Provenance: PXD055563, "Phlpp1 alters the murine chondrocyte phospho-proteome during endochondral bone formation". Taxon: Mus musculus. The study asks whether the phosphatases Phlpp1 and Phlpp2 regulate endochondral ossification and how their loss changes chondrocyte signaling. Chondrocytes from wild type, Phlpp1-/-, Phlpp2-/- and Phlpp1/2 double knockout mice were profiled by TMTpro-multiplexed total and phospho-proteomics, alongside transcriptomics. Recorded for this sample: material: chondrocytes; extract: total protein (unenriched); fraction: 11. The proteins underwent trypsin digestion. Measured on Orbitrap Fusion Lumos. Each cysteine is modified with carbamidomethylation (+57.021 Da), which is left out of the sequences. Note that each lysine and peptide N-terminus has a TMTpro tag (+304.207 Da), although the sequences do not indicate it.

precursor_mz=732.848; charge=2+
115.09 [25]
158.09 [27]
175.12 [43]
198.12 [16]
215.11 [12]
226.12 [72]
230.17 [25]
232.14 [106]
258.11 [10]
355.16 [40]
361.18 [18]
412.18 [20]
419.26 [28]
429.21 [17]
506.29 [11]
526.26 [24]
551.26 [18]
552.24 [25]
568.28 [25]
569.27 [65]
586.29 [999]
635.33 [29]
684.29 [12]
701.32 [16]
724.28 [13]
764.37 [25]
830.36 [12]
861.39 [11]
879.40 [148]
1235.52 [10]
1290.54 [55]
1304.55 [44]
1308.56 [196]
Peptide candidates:
1) NSEEDPQEGR, 99%
PTMs: only the fixed ones; Formula: C52[13C]7H94N16[15N]2O25; Calculated monoisotopic mass: 1463.6813 Da; Share of listed intensity explained: 79%; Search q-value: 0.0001; Protein match: Neuroblastoma amplified sequence (Nbas, E9Q411); Observed mass: 1463.681 Da
Fragment matches: y1-NH3 158.09 | y1 175.12 | int(PQ-CO) 198.12 | y2-NH3 215.11 | int(PQ) 226.12 | y2 232.14 | int(QE) 258.11 | int(PQE) 355.16 | y3 361.18 | int(PQEG) 412.18 | b1 419.26 | b2 506.29 | y5-H2O 568.28 | y5-NH3 569.27 | y5 586.29 | b3 635.33 | y6-NH3 684.29 | y6 701.32 | b4 764.37 | y7 830.36 | b5-H2O 861.39 | b5 879.40